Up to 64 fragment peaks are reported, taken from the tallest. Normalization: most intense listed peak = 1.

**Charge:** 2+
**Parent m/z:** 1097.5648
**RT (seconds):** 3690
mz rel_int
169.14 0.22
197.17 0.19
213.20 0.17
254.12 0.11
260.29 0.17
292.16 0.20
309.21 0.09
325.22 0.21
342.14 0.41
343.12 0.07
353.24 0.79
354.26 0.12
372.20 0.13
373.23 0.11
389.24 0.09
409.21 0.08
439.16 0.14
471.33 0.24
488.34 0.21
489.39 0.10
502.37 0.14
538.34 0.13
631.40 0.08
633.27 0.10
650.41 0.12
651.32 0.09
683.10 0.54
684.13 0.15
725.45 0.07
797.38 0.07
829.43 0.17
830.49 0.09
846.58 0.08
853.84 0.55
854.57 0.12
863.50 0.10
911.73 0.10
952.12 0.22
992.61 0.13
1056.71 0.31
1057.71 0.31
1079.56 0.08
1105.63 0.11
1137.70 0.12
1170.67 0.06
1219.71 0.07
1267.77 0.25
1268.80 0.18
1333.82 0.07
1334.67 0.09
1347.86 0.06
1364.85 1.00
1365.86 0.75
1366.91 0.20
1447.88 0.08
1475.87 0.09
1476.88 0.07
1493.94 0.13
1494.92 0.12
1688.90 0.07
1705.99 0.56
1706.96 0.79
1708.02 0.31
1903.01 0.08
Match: YKPVPDEPPNPTN(+0.98)IEEILK
Match confidence: toss-up, 60%
Also possible: YKPVPDEPPN(+0.98)PTNIEEILK, long shot, 15%
Neutral mass: 2193.115 Da
Fragment assignments, assuming the first: 260.29 is y2; 292.16 is b2; 372.20 is b3-17; 389.24 is b3; 471.33 is b4-17; 488.34 is b4; 502.37 is y4; 631.40 is y5; 829.43 is b7; 830.49 is b7 isotope; 853.84 is y15^2; 911.73 is b16^2; 952.12 is y17^2; 1057.71 is y9; 1137.70 is b10; 1268.80 is y11; 1347.86 is y12-18; 1365.86 is y12; 1366.91 is y12 isotope; 1688.90 is y15-18; 1706.96 is y15; 1708.02 is y15 isotope; 1903.01 is y17

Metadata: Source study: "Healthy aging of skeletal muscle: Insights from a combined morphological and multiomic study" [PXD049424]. Sample origin: Homo sapiens. The sample: material: skeletal muscle biopsy; clinical group: healthy (no neuromuscular disorder); extract: whole tissue protein lysate, tryptic digest. Protein digestion was performed with trypsin. Measured on Orbitrap Fusion Lumos (HCD). The fragment scans are low resolution (about ±0.5 m/z).